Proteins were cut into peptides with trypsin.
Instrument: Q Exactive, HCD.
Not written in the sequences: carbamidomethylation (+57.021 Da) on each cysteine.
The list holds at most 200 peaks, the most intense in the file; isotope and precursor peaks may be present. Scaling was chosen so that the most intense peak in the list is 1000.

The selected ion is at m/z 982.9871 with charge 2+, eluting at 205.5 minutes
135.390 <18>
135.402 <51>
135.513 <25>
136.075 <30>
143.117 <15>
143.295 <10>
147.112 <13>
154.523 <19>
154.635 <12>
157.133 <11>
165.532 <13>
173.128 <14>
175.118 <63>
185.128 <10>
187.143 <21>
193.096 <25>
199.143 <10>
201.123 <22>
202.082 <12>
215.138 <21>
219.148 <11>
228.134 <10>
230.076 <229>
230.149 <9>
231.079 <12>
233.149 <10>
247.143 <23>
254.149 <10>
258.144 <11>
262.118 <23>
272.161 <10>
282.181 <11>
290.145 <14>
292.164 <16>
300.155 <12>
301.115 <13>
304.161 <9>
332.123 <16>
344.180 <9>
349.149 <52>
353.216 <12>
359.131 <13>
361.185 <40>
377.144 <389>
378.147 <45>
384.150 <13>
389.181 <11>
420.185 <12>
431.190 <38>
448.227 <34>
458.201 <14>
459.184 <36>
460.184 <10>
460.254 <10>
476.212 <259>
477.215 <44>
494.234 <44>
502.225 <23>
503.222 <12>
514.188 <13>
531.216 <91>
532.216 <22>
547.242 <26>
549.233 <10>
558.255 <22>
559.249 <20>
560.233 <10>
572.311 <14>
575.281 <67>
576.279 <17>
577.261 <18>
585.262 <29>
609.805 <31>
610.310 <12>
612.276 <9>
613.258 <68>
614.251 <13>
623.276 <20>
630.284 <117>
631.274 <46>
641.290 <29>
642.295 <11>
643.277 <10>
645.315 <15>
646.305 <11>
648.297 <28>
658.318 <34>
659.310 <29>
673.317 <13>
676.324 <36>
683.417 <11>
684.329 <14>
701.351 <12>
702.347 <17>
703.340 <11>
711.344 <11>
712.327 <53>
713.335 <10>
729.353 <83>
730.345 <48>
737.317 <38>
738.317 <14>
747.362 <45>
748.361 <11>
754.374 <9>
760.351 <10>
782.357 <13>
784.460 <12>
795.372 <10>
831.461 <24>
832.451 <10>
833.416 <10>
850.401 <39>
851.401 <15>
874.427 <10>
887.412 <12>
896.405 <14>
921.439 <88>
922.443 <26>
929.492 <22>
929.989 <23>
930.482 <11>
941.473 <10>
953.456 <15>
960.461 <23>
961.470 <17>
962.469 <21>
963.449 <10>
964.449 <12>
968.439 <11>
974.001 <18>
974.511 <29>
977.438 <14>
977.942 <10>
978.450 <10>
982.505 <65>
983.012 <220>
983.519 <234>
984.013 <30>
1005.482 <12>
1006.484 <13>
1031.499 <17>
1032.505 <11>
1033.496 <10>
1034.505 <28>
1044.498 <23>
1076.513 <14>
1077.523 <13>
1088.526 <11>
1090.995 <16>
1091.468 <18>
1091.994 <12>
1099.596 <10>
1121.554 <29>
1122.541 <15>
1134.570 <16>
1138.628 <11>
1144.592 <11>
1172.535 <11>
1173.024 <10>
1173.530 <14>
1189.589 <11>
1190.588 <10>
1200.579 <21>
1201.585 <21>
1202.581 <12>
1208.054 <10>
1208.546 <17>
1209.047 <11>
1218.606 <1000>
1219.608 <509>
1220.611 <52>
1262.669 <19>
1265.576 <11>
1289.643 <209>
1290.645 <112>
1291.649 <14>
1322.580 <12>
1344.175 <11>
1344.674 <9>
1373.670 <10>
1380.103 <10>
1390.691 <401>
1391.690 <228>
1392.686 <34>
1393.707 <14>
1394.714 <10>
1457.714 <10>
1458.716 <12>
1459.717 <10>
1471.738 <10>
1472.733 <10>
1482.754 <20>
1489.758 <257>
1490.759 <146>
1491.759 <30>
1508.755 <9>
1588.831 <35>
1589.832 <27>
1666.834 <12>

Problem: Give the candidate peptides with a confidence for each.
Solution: DNFVVTAPSIALNEGFDR
How sure: 99%

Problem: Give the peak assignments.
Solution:
175.12 y1 +R
290.15 y2 +D
494.23 y4 +GF
623.28 y5 +E
737.32 y6 +N
850.40 y7 +L
921.44 y8 +A
1121.55 y10 +SI
1218.61 y11 +P
609.81 y11(2+)
1289.64 y12 +A
1390.69 y13 +T
1489.76 y14 +V
1588.83 y15 +V
230.08 b2 +DN
377.14 b3 +F
476.21 b4 +V
575.28 b5 +V
676.32 b6 +T
747.36 b7 +A
1471.74 b14
420.19 y3-17
1201.59 y11-17
1373.67 y13-17
1472.73 y14-17
359.13 b3-18
458.20 b4-18
459.18 b4-17
558.26 b5-17
658.32 b6-18
729.35 b7-18
730.35 b7-17
202.08 a2
349.15 a3
157.13 int(IA-28)
173.13 int(VT-28)
185.13 int(IA)
199.14 int(VV)
201.12 int(VT)
219.15 int(FV-28)
228.13 int(LN)
247.14 int(FV)
254.15 int(VTA-18)
262.12 int(NF)
272.16 int(VTA)
301.12 int(NEG)
361.19 int(NFV)
460.25 int(NFVV)
231.08 b2 iso1
378.15 b3 iso1
460.18 b4-17 iso1
477.22 b4 iso1
610.31 y11(2+) iso1
738.32 y6 iso1
748.36 b7 iso1
851.40 y7 iso1
922.44 y8 iso1
1202.58 y11-17 iso1
1219.61 y11 iso1
1220.61 y11 iso2
1290.65 y12 iso1
1291.65 y12 iso2
1391.69 y13 iso1
1392.69 y13 iso2
1490.76 y14 iso1
1491.76 y14 iso2
1589.83 y15 iso1

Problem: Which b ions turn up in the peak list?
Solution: b2, b3, b4, b5, b6, b7 and b14.

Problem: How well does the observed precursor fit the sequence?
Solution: The theoretical value, m/z 982.9893, yields a relative error of -2.2 ppm.